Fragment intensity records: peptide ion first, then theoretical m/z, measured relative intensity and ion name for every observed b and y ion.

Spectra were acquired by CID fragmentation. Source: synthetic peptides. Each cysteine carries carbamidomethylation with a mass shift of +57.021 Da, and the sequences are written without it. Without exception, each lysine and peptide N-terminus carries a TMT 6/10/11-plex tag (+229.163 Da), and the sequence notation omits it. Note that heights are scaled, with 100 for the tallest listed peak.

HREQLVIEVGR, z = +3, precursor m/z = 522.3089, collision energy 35
<peak mz="175.119" i="11.0"/> y1
<peak mz="230.629" i="6.0"/> y4++
<peak mz="232.140" i="2.0"/> y2
<peak mz="262.169" i="3.0"/> b2++
<peak mz="326.690" i="11.0"/> b3++
<peak mz="331.209" i="33.0"/> y3
<peak mz="367.229" i="5.0"/> b1
<peak mz="390.719" i="11.0"/> b4++
<peak mz="447.261" i="14.0"/> b5++
<peak mz="457.277" i="1.0"/> y8++
<peak mz="460.251" i="14.0"/> y4
<peak mz="496.796" i="30.0"/> b6++
<peak mz="553.338" i="28.0"/> b7++
<peak mz="573.336" i="30.0"/> y5
<peak mz="599.849" i="3.0"/> y10++
<peak mz="617.859" i="100.0"/> b8++
<peak mz="652.373" i="2.0"/> b3
<peak mz="667.393" i="16.0"/> b9++
<peak mz="672.404" i="16.0"/> y6
<peak mz="695.904" i="36.0"/> b10++
<peak mz="785.488" i="5.0"/> y7
<peak mz="913.547" i="3.0"/> y8
<peak mz="992.584" i="2.0"/> b6
<peak mz="1042.589" i="2.0"/> y9

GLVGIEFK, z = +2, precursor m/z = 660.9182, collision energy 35
<peak mz="287.192" i="23.0"/> b1
<peak mz="376.276" i="26.0"/> y1
<peak mz="400.276" i="61.0"/> b2
<peak mz="499.344" i="51.0"/> b3
<peak mz="523.344" i="62.0"/> y2
<peak mz="556.366" i="40.0"/> b4
<peak mz="669.450" i="21.0"/> b5
<peak mz="765.471" i="14.0"/> y4
<peak mz="798.492" i="53.0"/> b6
<peak mz="822.492" i="100.0"/> y5
<peak mz="921.561" i="57.0"/> y6
<peak mz="945.561" i="17.0"/> b7
<peak mz="1034.645" i="15.0"/> y7

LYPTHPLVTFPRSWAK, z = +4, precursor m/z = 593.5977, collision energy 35
<peak mz="343.254" i="2.0"/> b1
<peak mz="376.276" i="4.0"/> y1
<peak mz="407.903" i="6.0"/> y8+++
<peak mz="421.242" i="8.0"/> b5++
<peak mz="447.313" i="2.0"/> y2
<peak mz="469.768" i="1.0"/> b6++
<peak mz="478.620" i="1.0"/> y10+++
<peak mz="487.293" i="4.0"/> y6++
<peak mz="506.318" i="7.0"/> b2
<peak mz="510.971" i="34.0"/> y11+++
<peak mz="526.311" i="4.0"/> b7++
<peak mz="551.322" i="3.0"/> b12+++
<peak mz="556.658" i="3.0"/> y12+++
<peak mz="560.827" i="9.0"/> y7++
<peak mz="575.845" i="6.0"/> b8++
<peak mz="580.333" i="4.0"/> b13+++
<peak mz="611.351" i="26.0"/> y8++
<peak mz="622.691" i="1.0"/> y14+++
<peak mz="633.392" i="1.0"/> y3
<peak mz="660.885" i="57.0"/> y9++
<peak mz="677.046" i="3.0"/> y15+++
<peak mz="704.418" i="17.0"/> b4
<peak mz="717.427" i="11.0"/> y10++
<peak mz="720.424" i="2.0"/> y4
<peak mz="765.953" i="100.0"/> y11++
<peak mz="834.483" i="1.0"/> y12++
<peak mz="841.477" i="19.0"/> b5

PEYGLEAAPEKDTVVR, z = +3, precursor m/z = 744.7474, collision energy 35
<peak mz="373.256" i="1.0"/> y3
<peak mz="456.266" i="15.0"/> b2
<peak mz="473.798" i="9.0"/> y6++
<peak mz="474.303" i="48.0"/> y4
<peak mz="538.319" i="2.0"/> y7++
<peak mz="586.845" i="25.0"/> y8++
<peak mz="589.330" i="3.0"/> y5
<peak mz="619.329" i="9.0"/> b3
<peak mz="622.364" i="11.0"/> y9++
<peak mz="657.883" i="36.0"/> y10++
<peak mz="676.350" i="16.0"/> b4
<peak mz="722.404" i="12.0"/> y11++
<peak mz="778.946" i="4.0"/> y12++
<peak mz="789.434" i="14.0"/> b5
<peak mz="807.457" i="16.0"/> y13++
<peak mz="822.456" i="8.0"/> b11++
<peak mz="879.969" i="100.0"/> b12++
<peak mz="888.988" i="27.0"/> y14++
<peak mz="918.477" i="25.0"/> b6
<peak mz="930.493" i="6.0"/> b13++
<peak mz="946.588" i="2.0"/> y6
<peak mz="953.510" i="4.0"/> y15++
<peak mz="980.027" i="18.0"/> b14++
<peak mz="989.514" i="15.0"/> b7
<peak mz="1029.562" i="26.0"/> b15++
<peak mz="1060.551" i="17.0"/> b8
<peak mz="1075.631" i="1.0"/> y7
<peak mz="1157.604" i="1.0"/> b9
<peak mz="1172.684" i="20.0"/> y8
<peak mz="1243.721" i="4.0"/> y9
<peak mz="1286.647" i="3.0"/> b10
<peak mz="1314.758" i="3.0"/> y10
<peak mz="1443.800" i="1.0"/> y11

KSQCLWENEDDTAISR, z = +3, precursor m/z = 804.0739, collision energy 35
<peak mz="262.151" i="3.0"/> y2
<peak mz="294.218" i="2.0"/> b1++
<peak mz="337.734" i="3.0"/> b2++
<peak mz="375.235" i="3.0"/> y3
<peak mz="401.763" i="12.0"/> b3++
<peak mz="446.272" i="4.0"/> y4
<peak mz="481.778" i="48.0"/> b4++
<peak mz="538.320" i="60.0"/> b5++
<peak mz="547.320" i="74.0"/> y5
<peak mz="587.428" i="6.0"/> b1
<peak mz="631.360" i="56.0"/> b6++
<peak mz="662.347" i="35.0"/> y6
<peak mz="668.294" i="3.0"/> y11++
<peak mz="674.460" i="3.0"/> b2
<peak mz="695.881" i="86.0"/> b7++
<peak mz="752.903" i="36.0"/> b8++
<peak mz="777.374" i="18.0"/> y7
<peak mz="817.424" i="20.0"/> b9++
<peak mz="874.938" i="60.0"/> b10++
<peak mz="906.416" i="10.0"/> y8
<peak mz="932.451" i="100.0"/> b11++
<peak mz="962.549" i="5.0"/> b4
<peak mz="982.975" i="10.0"/> b12++
<peak mz="1018.493" i="22.0"/> b13++
<peak mz="1020.459" i="33.0"/> y9
<peak mz="1075.035" i="7.0"/> b14++
<peak mz="1075.633" i="19.0"/> b5
<peak mz="1118.551" i="16.0"/> b15++
<peak mz="1149.502" i="25.0"/> y10
<peak mz="1261.713" i="3.0"/> b6
<peak mz="1335.581" i="19.0"/> y11
<peak mz="1390.755" i="2.0"/> b7
<peak mz="1448.665" i="4.0"/> y12
<peak mz="1608.696" i="2.0"/> y13

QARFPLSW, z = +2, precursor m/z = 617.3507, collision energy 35
<peak mz="205.097" i="17.3"/> y1
<peak mz="292.129" i="44.9"/> y2
<peak mz="358.229" i="58.2"/> b1
<peak mz="366.721" i="14.3"/> b4++
<peak mz="405.213" i="3.1"/> y3
<peak mz="415.248" i="28.6"/> b5++
<peak mz="429.266" i="17.3"/> b2
<peak mz="438.740" i="1.0"/> y7++
<peak mz="471.790" i="62.3"/> b6++
<peak mz="502.266" i="31.6"/> y4
<peak mz="515.306" i="100.0"/> b7++
<peak mz="585.367" i="52.1"/> b3
<peak mz="649.334" i="17.3"/> y5
<peak mz="732.435" i="19.4"/> b4
<peak mz="805.436" i="11.2"/> y6
<peak mz="829.488" i="2.0"/> b5
<peak mz="876.473" i="42.8"/> y7
<peak mz="942.572" i="29.6"/> b6
<peak mz="1029.604" i="15.3"/> b7

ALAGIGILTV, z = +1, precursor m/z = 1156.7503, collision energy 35
<peak mz="414.291" i="11.0"/> b2
<peak mz="485.328" i="18.0"/> b3
<peak mz="542.350" i="28.0"/> b4
<peak mz="655.434" i="44.0"/> b5
<peak mz="712.456" i="59.0"/> b6
<peak mz="825.540" i="93.0"/> b7
<peak mz="856.550" i="2.0"/> y9
<peak mz="938.624" i="100.0"/> b8
<peak mz="1039.671" i="59.0"/> b9